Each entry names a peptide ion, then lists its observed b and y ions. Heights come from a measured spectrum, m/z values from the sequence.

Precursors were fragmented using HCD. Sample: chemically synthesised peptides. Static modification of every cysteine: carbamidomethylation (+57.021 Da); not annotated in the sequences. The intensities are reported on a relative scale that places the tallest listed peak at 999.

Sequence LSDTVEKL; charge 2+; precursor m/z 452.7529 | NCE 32
m/z: 132.102; h: 150; label: y1
m/z: 201.123; h: 769; label: b2
m/z: 260.197; h: 759; label: y2
m/z: 316.150; h: 330; label: b3
m/z: 389.239; h: 450; label: y3
m/z: 417.198; h: 120; label: b4
m/z: 488.308; h: 180; label: y4
m/z: 589.356; h: 340; label: y5
m/z: 704.383; h: 999; label: y6

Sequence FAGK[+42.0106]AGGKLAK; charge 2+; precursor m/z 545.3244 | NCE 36
m/z: 147.113; h: 240; label: y1
m/z: 218.150; h: 150; label: y2
m/z: 219.113; h: 370; label: b2
m/z: 276.134; h: 50; label: b3
m/z: 331.234; h: 110; label: y3
m/z: 407.761; h: 100; label: y8^2
m/z: 436.272; h: 250; label: y9^2
m/z: 446.240; h: 90; label: b4
m/z: 459.329; h: 30; label: y4
m/z: 471.790; h: 230; label: y10^2
m/z: 516.350; h: 60; label: y5
m/z: 517.277; h: 40; label: b5
m/z: 573.372; h: 509; label: y6
m/z: 644.409; h: 999; label: y7
m/z: 759.415; h: 30; label: b8
m/z: 814.515; h: 110; label: y8
m/z: 871.536; h: 659; label: y9
m/z: 942.573; h: 190; label: y10

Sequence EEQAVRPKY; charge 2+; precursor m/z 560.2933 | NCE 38
m/z: 182.081; h: 180; label: y1
m/z: 259.092; h: 90; label: b2
m/z: 310.176; h: 60; label: y2
m/z: 331.703; h: 50; label: y5^2
m/z: 367.221; h: 20; label: y6^2
m/z: 387.151; h: 80; label: b3
m/z: 407.229; h: 190; label: y3
m/z: 431.251; h: 50; label: y7^2
m/z: 458.188; h: 40; label: b4
m/z: 469.756; h: 30; label: b8^2
m/z: 495.772; h: 30; label: y8^2
m/z: 563.330; h: 470; label: y4
m/z: 662.398; h: 529; label: y5
m/z: 713.358; h: 100; label: b6
m/z: 733.436; h: 999; label: y6
m/z: 861.494; h: 699; label: y7
m/z: 938.505; h: 50; label: b8
m/z: 990.537; h: 40; label: y8

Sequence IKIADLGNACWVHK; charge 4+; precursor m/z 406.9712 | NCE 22
m/z: 147.113; h: 60; label: y1
m/z: 242.186; h: 40; label: b2
m/z: 271.171; h: 100; label: b5^2
m/z: 284.172; h: 70; label: y2
m/z: 324.489; h: 20; label: y8^3
m/z: 327.713; h: 40; label: b6^2
m/z: 355.270; h: 20; label: b3
m/z: 362.183; h: 70; label: y9^3
m/z: 365.179; h: 40; label: y5^2
m/z: 383.240; h: 50; label: y3
m/z: 400.697; h: 150; label: y6^2
m/z: 413.245; h: 30; label: b8^2
m/z: 426.307; h: 20; label: b4
m/z: 448.764; h: 10; label: b9^2
m/z: 457.719; h: 190; label: y7^2
m/z: 461.899; h: 10; label: y12^3
m/z: 486.229; h: 999; label: y8^2
m/z: 493.591; h: 20; label: b13^3
m/z: 504.598; h: 519; label: y13^3
m/z: 541.334; h: 330; label: b5
m/z: 542.771; h: 200; label: y9^2
m/z: 569.319; h: 110; label: y4
m/z: 600.285; h: 70; label: y10^2
m/z: 635.803; h: 60; label: y11^2
m/z: 654.419; h: 10; label: b6
m/z: 692.346; h: 30; label: y12^2
m/z: 729.350; h: 70; label: y5
m/z: 800.387; h: 50; label: y6
m/z: 971.452; h: 10; label: y8

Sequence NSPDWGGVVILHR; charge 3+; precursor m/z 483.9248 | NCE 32
m/z: 156.593; h: 20; label: y2^2
m/z: 175.119; h: 360; label: y1
m/z: 202.082; h: 410; label: b2
m/z: 213.135; h: 80; label: y3^2
m/z: 269.677; h: 160; label: y4^2
m/z: 299.135; h: 20; label: b3
m/z: 312.178; h: 440; label: y2
m/z: 319.211; h: 150; label: y5^2
m/z: 368.745; h: 20; label: y6^2
m/z: 397.256; h: 50; label: y7^2
m/z: 425.262; h: 959; label: y3
m/z: 425.767; h: 130; label: y8^2
m/z: 518.806; h: 190; label: y9^2
m/z: 538.346; h: 999; label: y4
m/z: 576.320; h: 140; label: y10^2
m/z: 600.241; h: 20; label: b5
m/z: 624.846; h: 360; label: y11^2
m/z: 637.414; h: 719; label: y5
m/z: 668.362; h: 20; label: y12^2
m/z: 714.284; h: 40; label: b7
m/z: 736.483; h: 100; label: y6
m/z: 793.504; h: 220; label: y7
m/z: 813.353; h: 20; label: b8
m/z: 850.526; h: 519; label: y8
m/z: 1036.605; h: 260; label: y9
m/z: 1151.632; h: 140; label: y10

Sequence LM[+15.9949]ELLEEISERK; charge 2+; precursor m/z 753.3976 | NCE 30
m/z: 147.113; h: 100; label: y1
m/z: 261.127; h: 500; label: b2
m/z: 303.214; h: 200; label: y2
m/z: 390.169; h: 729; label: b3
m/z: 432.257; h: 50; label: y3
m/z: 502.275; h: 40; label: y8^2
m/z: 503.253; h: 460; label: b4
m/z: 519.289; h: 420; label: y4
m/z: 616.337; h: 110; label: b5
m/z: 623.338; h: 300; label: y10^2
m/z: 632.373; h: 260; label: y5
m/z: 680.345; h: 40; label: b11^2
m/z: 696.856; h: 380; label: y11^2
m/z: 745.380; h: 140; label: b6
m/z: 761.415; h: 569; label: y6
m/z: 874.423; h: 60; label: b7
m/z: 890.458; h: 999; label: y7
m/z: 1003.542; h: 999; label: y8
m/z: 1116.626; h: 420; label: y9
m/z: 1245.668; h: 939; label: y10